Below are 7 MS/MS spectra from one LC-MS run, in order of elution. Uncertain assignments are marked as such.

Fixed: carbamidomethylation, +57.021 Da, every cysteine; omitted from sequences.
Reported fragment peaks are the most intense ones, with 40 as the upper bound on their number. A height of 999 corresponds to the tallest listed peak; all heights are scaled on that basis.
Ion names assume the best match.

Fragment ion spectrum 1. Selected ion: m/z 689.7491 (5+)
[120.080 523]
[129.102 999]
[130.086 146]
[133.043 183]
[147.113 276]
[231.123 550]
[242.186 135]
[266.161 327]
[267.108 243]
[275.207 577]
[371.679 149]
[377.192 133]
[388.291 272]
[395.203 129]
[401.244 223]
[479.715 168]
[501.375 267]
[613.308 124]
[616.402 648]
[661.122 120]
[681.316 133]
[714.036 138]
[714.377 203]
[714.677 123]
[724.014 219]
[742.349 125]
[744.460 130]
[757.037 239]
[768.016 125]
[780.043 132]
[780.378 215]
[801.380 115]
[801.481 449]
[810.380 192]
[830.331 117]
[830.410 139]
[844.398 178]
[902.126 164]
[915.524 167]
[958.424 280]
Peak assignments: 120.080: immonium F, 129.102: y_1-H2O, 130.086: y_1-NH3, 133.043: immonium C(cam), 147.113: y_1, 242.186: int. IK, 266.161: b_2, 267.108: int. HE, 275.207: y_2, 371.679: b_6^2, 377.192: b_3-H2O, 388.291: y_3, 395.203: b_3, 401.244: y_7^2, 479.715: b_8^2, 501.375: y_4, 613.308: b_5, 616.402: y_5, 714.036: y_18^3, 724.014: b_18^3, 742.349: b_6, 744.460: y_6, 757.037: b_19^3, 801.481: y_7, 810.380: b_20^3, 915.524: y_8, 958.424: b_8
Matches:
1. KHEAFETDFTVHKDRVNDVCTNGQDLIKK 99%

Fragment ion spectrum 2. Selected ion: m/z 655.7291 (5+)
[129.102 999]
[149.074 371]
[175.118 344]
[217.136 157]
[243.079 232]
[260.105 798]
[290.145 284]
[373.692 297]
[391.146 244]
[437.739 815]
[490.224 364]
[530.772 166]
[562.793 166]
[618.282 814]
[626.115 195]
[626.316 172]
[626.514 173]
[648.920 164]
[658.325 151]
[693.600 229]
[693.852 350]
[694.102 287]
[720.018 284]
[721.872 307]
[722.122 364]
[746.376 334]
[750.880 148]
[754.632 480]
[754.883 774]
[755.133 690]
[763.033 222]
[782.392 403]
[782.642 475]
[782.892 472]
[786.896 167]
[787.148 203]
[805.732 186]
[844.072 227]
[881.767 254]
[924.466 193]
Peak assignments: 175.118: y_1, 243.079: b_2-NH3, 260.105: b_2, 290.145: y_2, 373.692: y_6^2, 391.146: b_3, 437.739: y_7^2, 490.224: y_4, 530.772: y_9^2, 618.282: y_5, 658.325: y_17^3, 720.018: y_19^3, 746.376: y_6, 763.033: y_20^3, 805.732: y_21^3, 844.072: y_22^3, 881.767: y_23^3, 924.466: y_24^3
Matches:
1. MQMLKLDKENAIDRAEQAEADKKQAEDR 99%

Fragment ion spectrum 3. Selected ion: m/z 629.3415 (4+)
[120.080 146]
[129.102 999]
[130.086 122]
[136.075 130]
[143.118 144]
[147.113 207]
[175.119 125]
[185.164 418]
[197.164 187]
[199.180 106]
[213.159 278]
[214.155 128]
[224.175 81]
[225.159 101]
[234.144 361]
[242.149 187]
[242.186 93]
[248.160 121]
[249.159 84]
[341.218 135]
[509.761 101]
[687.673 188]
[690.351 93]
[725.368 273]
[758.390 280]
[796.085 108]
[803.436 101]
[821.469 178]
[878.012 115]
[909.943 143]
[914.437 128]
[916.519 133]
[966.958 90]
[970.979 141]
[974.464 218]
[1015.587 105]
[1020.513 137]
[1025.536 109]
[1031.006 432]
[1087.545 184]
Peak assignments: 129.102: y_1-H2O, 130.086: y_1-NH3, 147.113: y_1, 224.175: b_2-H2O, 225.159: b_2-NH3, 234.144: y_2, 242.186: b_2, 509.761: y_9^2, 687.673: y_18^3, 725.368: y_19^3, 758.390: y_20^3, 796.085: y_21^3, 909.943: y_16^2, 974.464: y_17^2, 1031.006: y_18^2, 1087.545: y_19^2
Matches:
1. KLVILEGELERSEERAEVAESK 90%

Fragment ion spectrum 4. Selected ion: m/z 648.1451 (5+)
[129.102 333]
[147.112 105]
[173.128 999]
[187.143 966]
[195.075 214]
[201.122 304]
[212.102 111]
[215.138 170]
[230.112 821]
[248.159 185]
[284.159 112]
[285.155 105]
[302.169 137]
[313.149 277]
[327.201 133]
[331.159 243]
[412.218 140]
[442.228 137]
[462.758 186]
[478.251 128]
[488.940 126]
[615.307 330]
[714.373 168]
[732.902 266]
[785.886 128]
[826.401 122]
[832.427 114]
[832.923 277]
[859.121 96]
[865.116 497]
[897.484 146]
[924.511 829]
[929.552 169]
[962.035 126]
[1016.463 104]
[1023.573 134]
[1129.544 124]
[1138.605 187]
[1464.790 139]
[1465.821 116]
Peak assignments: 129.102: y_1-H2O, 147.112: y_1, 173.128: int. TV-CO, 187.143: int. TI-CO, 201.122: int. TV, 212.102: b_2-H2O, 215.138: int. TI, 230.112: b_2, 248.159: y_2, 284.159: int. TVT-H2O, 285.155: int. NAV, 302.169: int. TVT, 313.149: b_3-H2O, 327.201: int. PTK, 331.159: b_3, 412.218: b_4-H2O, 442.228: int. PTKD, 462.758: y_8^2, 478.251: y_4, 488.940: y_13^3, 615.307: y_5, 714.373: y_6, 732.902: y_13^2, 865.116: y_24^3, 897.484: y_16^2, 924.511: y_8, 1023.573: y_9, 1138.605: y_10, 1464.790: y_13
Matches:
1. TQTVTISDNANAVKSEIPTKDVPIVHTETK 90%

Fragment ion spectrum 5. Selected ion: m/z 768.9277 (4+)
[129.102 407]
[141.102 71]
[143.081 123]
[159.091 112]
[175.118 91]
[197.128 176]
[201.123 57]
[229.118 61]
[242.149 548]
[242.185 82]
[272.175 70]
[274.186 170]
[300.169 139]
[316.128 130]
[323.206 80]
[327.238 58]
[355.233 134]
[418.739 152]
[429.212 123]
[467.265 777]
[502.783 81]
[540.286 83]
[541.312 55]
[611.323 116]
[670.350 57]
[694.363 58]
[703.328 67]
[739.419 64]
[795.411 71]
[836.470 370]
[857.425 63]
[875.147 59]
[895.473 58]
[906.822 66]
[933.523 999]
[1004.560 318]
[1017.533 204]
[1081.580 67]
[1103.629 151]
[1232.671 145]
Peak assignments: 143.081: b_2, 159.091: immonium W, 175.118: y_1, 201.123: int. SI, 229.118: int. EV, 242.149: b_3, 242.185: int. LK, 272.175: int. LW-CO, 274.186: y_2, 300.169: int. LW, 316.128: int. WE, 323.206: int. PPK, 327.238: a_4, 355.233: b_4, 418.739: y_7^2, 429.212: int. LWE, 467.265: y_8^2, 502.783: y_9^2, 540.286: y_4, 541.312: b_5, 611.323: y_5, 670.350: b_6, 703.328: int. PFSIEE, 739.419: y_6, 795.411: y_14^2, 836.470: y_7, 895.473: y_16^2, 906.822: y_23^3, 933.523: y_8, 1004.560: y_9, 1017.533: y_18^2, 1081.580: y_19^2, 1103.629: y_10, 1232.671: y_11
Matches:
1. AAVLWELKKPFSIEEVEVAPPKAHEVR 99%

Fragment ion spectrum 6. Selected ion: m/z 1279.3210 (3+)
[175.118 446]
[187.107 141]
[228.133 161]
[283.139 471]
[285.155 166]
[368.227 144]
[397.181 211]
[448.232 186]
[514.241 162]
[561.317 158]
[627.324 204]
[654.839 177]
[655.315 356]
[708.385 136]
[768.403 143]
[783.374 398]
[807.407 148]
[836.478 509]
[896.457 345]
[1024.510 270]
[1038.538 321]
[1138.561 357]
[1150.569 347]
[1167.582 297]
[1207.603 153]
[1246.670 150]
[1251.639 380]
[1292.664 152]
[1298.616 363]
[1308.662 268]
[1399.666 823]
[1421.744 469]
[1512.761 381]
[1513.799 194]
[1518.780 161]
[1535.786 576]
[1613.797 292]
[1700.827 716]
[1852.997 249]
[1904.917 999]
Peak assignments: 175.118: y_1, 228.133: int. NL, 283.139: int. NPA, 285.155: int. NLG, 397.181: int. NPAN, 448.232: y_3, 561.317: y_4, 627.324: a_5, 654.839: b_11^2, 655.315: b_5, 708.385: y_5, 768.403: b_13^2, 783.374: b_6, 807.407: y_13^2, 836.478: y_6, 896.457: b_7, 1024.510: b_8, 1038.538: y_8, 1138.561: b_9, 1150.569: y_20^2, 1167.582: y_9, 1207.603: y_21^2, 1251.639: b_10, 1298.616: y_10, 1308.662: b_11, 1399.666: y_11, 1421.744: b_12, 1512.761: y_12, 1518.780: b_13-NH3, 1535.786: b_13, 1613.797: y_13, 1700.827: y_14, 1904.917: y_16
Matches:
1. FQEHLQLQNLGINPANIGFSTLTMESDKFICIR selected as M+1 90%

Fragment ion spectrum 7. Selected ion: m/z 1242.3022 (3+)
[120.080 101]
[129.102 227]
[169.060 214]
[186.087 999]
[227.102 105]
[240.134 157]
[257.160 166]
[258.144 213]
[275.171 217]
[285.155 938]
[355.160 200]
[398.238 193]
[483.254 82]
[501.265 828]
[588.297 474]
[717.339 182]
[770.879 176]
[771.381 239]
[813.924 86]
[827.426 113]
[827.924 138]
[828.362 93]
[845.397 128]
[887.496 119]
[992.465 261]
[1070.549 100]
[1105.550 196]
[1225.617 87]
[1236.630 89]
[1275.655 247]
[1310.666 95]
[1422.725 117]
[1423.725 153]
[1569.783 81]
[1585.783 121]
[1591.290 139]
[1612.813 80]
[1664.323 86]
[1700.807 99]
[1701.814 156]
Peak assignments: 120.080: immonium F, 129.102: y_1-H2O, 169.060: b_2-NH3, 186.087: b_2, 227.102: int. PE, 257.160: a_3, 258.144: y_2-NH3, 275.171: y_2, 285.155: b_3, 355.160: int. PEQ, 398.238: b_4, 483.254: y_4-H2O, 501.265: y_4, 588.297: y_5, 717.339: y_6, 845.397: y_7, 887.496: b_8, 992.465: y_8, 1105.550: y_9, 1275.655: y_11, 1310.666: b_22^2, 1422.725: y_12, 1423.725: y_12 M+1, 1585.783: y_13, 1664.323: y_27^2, 1700.807: y_14, 1701.814: y_14 M+1
Matches:
1. GQVLFDKVCEHLN[+0.9840]LLEKDYFGLLFQESPEQK 65%
2. GQVLFDKVCEHLNLLEKDYFGLLFQESPEQK selected as M+1 35%

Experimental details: The sample was sourced from Homo sapiens. Experimental condition: clinical group: histologically normal; time: fetal; material: liver; extract: basic reversed-phase peptide fractionation; method: basic reversed-phase fractionation, LTQ Orbitrap Elite; fraction: 02. The protein sample was treated with trypsin for digestion. MS2 fragmentation method: HCD.